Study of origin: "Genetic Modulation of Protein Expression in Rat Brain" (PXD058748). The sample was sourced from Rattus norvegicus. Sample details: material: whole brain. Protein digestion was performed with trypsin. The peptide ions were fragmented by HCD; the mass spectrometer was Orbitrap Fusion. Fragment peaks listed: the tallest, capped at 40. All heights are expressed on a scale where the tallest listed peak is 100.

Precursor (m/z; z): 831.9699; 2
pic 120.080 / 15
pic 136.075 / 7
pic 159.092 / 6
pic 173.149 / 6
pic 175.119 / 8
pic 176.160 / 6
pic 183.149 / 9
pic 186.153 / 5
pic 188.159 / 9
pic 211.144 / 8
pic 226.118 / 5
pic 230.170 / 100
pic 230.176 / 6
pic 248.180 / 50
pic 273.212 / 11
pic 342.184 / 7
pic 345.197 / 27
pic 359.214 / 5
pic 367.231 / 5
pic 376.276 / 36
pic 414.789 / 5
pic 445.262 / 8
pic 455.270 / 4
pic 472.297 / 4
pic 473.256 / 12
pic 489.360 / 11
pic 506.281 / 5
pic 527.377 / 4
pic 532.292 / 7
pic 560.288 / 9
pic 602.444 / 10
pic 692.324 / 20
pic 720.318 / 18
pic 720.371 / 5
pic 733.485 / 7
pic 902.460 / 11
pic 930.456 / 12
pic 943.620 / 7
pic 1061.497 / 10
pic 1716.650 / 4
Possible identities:
1. (tmt)-DQSC(cam)PLMLLK(tmt) - 99%
Modifications: a TMT 6/10/11-plex tag on the N-terminus, carbamidomethylation on C4 and a TMT 6/10/11-plex tag on K10 | Calculated monoisotopic mass: 1661.9250 Da | Error: +0.1 ppm | Matched intensity: 63% | Cleavages seen: 8 of 9 | Order not fixed by the main ion series: P5-L6
Assignments:
tag ion	230.170
int. PLM	342.184
b1+	345.197
y1+	376.276
a2+	445.262
int. PLML	455.270
b2+	473.256
y2+	489.360
a3+	532.292
b3+	560.288
y3+	602.444
a4+	692.324
b4+	720.318
y4+	733.485
a6+	902.460
b6+	930.456
y6+	943.620
b7+	1061.497